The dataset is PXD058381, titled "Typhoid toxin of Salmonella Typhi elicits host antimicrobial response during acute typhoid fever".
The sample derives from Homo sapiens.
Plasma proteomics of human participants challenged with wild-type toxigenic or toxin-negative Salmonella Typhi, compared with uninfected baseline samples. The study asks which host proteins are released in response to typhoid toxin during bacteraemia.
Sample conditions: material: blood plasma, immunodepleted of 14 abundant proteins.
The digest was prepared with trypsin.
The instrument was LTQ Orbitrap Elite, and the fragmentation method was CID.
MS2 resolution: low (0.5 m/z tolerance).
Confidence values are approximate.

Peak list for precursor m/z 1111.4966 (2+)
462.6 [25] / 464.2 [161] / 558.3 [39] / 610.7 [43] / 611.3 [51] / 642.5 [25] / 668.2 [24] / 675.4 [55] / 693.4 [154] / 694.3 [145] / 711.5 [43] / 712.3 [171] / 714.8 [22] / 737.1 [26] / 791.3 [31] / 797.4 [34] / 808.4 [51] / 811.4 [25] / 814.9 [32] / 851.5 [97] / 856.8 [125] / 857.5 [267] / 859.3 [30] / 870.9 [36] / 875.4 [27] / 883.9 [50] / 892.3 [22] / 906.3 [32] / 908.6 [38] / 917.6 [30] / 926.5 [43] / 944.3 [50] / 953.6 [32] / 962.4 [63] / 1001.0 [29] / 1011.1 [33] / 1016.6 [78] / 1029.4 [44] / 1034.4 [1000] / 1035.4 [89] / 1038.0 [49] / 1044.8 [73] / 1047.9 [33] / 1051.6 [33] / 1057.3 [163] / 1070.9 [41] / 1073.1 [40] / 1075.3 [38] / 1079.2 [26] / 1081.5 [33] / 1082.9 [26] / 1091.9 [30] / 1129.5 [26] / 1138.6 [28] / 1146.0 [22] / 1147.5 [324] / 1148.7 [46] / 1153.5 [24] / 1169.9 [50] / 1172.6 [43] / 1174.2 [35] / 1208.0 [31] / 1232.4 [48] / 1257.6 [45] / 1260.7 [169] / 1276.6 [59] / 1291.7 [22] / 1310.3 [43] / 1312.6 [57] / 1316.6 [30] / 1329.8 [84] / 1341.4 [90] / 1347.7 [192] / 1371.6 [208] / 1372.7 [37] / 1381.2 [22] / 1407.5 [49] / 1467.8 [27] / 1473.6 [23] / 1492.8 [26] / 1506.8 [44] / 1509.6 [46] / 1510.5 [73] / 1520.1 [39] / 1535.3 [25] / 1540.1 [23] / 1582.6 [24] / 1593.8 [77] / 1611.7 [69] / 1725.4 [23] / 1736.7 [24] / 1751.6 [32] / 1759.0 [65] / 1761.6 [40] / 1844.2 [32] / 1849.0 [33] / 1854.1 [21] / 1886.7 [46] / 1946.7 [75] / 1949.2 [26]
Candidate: [+27.9949]-C[+57.0215]QFFTYSLLPEDC[+57.0215]KEEK
Confidence: probable, 90%
Also possible: none
PTMs: formylation on the N-terminus, carbamidomethylation on C1 and carbamidomethylation on C13; Calculated monoisotopic mass: 2220.9708 Da; Mass error: +3.5 ppm; Cleavages seen: 10 of 16; Species: Homo sapiens; Neutral mass: 2220.979 Da
Fragment matches: [(464.2, "b(3)"), (611.3, "b(4)"), (675.4, "y(5)-18"), (693.4, "y(5)"), (712.3, "b(5)"), (791.3, "y(6)-17"), (808.4, "y(6)"), (857.5, "b(6)-18"), (875.4, "b(6)"), (944.3, "b(7)-18"), (962.4, "b(7)"), (1034.4, "y(8)"), (1035.4, "y(8) isotope"), (1057.3, "b(8)-18"), (1129.5, "y(9)-18"), (1147.5, "y(9)"), (1148.7, "y(9) isotope"), (1260.7, "y(10)"), (1329.8, "y(11)-18"), (1347.7, "y(11)"), (1492.8, "y(12)-18"), (1593.8, "y(13)-18"), (1611.7, "y(13)"), (1946.7, "b(15)")]